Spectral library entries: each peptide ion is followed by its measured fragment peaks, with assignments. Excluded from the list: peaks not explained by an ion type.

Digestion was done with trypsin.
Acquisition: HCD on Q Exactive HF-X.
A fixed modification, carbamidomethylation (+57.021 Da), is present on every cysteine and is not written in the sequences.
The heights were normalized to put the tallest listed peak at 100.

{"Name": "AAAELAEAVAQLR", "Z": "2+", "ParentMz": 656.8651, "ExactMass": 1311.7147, "ions": [[101.071, 4, "immonium Q"], [102.056, 10, "immonium E"], [115.087, 14, "a2"], [143.082, 43, "b2"], [143.118, 4, "internal-AV-CO"], [157.133, 4, "internal-LA-CO"], [171.113, 3, "internal-AV"], [173.092, 7, "internal-AE-CO"], [175.119, 23, "y1"], [185.129, 7, "internal-LA"], [201.087, 42, "internal-AE"], [214.119, 40, "b3"], [215.140, 10, "internal-EL-CO"], [225.123, 3, "internal-EL-H2O"], [243.133, 11, "internal-EL"], [271.177, 3, "y2-NH3"], [272.124, 21, "internal-AAE"], [288.204, 9, "y2"], [296.162, 6, "internal-AEL-H2O"], [314.171, 22, "internal-AEL"], [315.167, 16, "a4"], [325.150, 5, "b4-H2O"], [343.162, 41, "b4"], [385.208, 17, "internal-AAEL"], [416.264, 13, "y3"], [428.252, 11, "a5"], [438.235, 5, "b5-H2O"], [456.245, 18, "b5"], [487.299, 37, "y4"], [499.286, 3, "a6"], [527.281, 7, "b6"], [586.370, 29, "y5"], [647.864, 3, "prec-H2O++"], [727.364, 4, "b8"], [768.442, 4, "y7-H2O"], [786.447, 67, "y7"], [857.484, 100, "y8"], [970.570, 44, "y9"], [1099.612, 12, "y10"], [1170.647, 6, "y11"]]}
Confidence: very strong

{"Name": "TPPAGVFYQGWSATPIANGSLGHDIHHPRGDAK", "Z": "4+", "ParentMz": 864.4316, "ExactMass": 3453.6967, "ions": [[244.108, 3, "internal-GW"], [260.125, 3, "internal-SAT"], [282.180, 2, "internal-PIA"], [292.129, 3, "internal-YQ"], [367.197, 2, "b4"], [422.240, 3, "internal-PPAGV"], [505.275, 2, "b6-H2O"], [515.782, 2, "y9++"], [523.288, 11, "b6"], [569.309, 2, "internal-PPAGVF"], [643.352, 17, "y6"], [652.348, 3, "b7-H2O"], [664.676, 18, "y19+++"], [670.352, 14, "b7"], [698.360, 3, "y20+++"], [763.379, 2, "y7-NH3"], [770.391, 2, "y14++"], [780.410, 10, "y7"], [798.904, 6, "y15++"], [815.406, 2, "b8-H2O"], [833.419, 10, "b8"], [855.922, 13, "y16++"], [882.934, 3, "y17-NH3++"], [891.441, 25, "y17++"], [917.463, 7, "y8"], [938.971, 2, "y18-H2O++"], [943.470, 2, "b9-H2O"], [947.984, 9, "y18++"], [961.476, 12, "b9"], [987.506, 7, "y19-H2O++"], [988.002, 13, "y19-NH3++"], [996.511, 100, "y19++"], [1000.484, 4, "b10-H2O"], [1018.498, 25, "b10"], [1030.550, 9, "y9"], [1038.522, 3, "y20-NH3++"], [1047.033, 19, "y20++"], [1073.556, 3, "y21-H2O++"], [1074.033, 3, "y21-NH3++"], [1082.553, 12, "y21++"], [1117.071, 4, "y22-H2O++"], [1117.562, 7, "y22-NH3++"], [1126.073, 22, "y22++"], [1186.570, 2, "b11-H2O"], [1204.578, 7, "b11"], [1219.104, 2, "y23++"], [1238.618, 3, "y24-H2O++"], [1247.619, 7, "y24++"], [1265.603, 2, "y11-NH3"], [1273.597, 5, "b12-H2O"], [1282.636, 2, "y11"], [1291.603, 3, "b12"], [1339.659, 3, "y12"], [1344.645, 3, "b13-H2O"], [1362.646, 4, "b13"], [1445.693, 4, "b14-H2O"], [1446.675, 3, "b14-NH3"], [1463.696, 5, "b14"]]}
Confidence: strong
Alternative assignments: PTPAGVFYQGWSATPIANGSLGHDIHHPRGDAK [very weak]

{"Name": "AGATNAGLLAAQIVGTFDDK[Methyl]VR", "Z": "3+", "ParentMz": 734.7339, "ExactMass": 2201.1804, "ions": [[175.119, 29, "y1"], [200.103, 38, "b3"], [212.104, 15, "internal-GAT-H2O"], [230.116, 8, "internal-GAT"], [242.151, 15, "internal-AGL"], [243.109, 10, "internal-NAG"], [269.125, 8, "internal-ATN-H2O"], [271.140, 16, "internal-AAQ"], [274.188, 100, "y2"], [283.142, 15, "b4-H2O"], [287.135, 11, "internal-ATN"], [301.152, 17, "b4"], [313.188, 15, "internal-AQI"], [355.236, 11, "internal-AGLL"], [384.225, 20, "internal-LAAQ"], [397.184, 11, "b5-H2O"], [398.166, 27, "b5-NH3"], [415.194, 10, "b5"], [469.209, 23, "b6-NH3"], [486.230, 14, "b6"], [526.221, 12, "b7-NH3"], [637.839, 9, "y11-NH3++"], [646.356, 8, "y5"], [681.869, 14, "y12++"], [717.383, 21, "y13++"], [773.938, 33, "y14++"], [830.471, 15, "y15++"], [858.988, 55, "y16++"], [894.507, 26, "y17++"], [951.512, 20, "y18++"], [1050.564, 68, "y9"], [1163.644, 33, "y10"], [1291.692, 21, "y11"], [1362.731, 22, "y12"], [1433.768, 17, "y13"]]}
Confidence: very strong

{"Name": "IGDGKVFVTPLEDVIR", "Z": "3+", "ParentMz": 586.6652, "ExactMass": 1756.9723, "ions": [[143.118, 6, "a2"], [171.113, 13, "b2"], [175.119, 18, "y1"], [288.202, 13, "y2"], [387.269, 16, "y3"], [421.243, 42, "y7++"], [471.252, 5, "b5"], [471.766, 7, "y8++"], [502.298, 19, "y4"], [552.309, 8, "b6-H2O"], [570.323, 6, "b6"], [631.340, 48, "y5"], [717.388, 13, "b7"], [744.425, 35, "y6"], [799.427, 8, "b8-NH3"], [816.454, 18, "b8"], [841.477, 100, "y7"], [942.525, 14, "y8"]]}
Confidence: very strong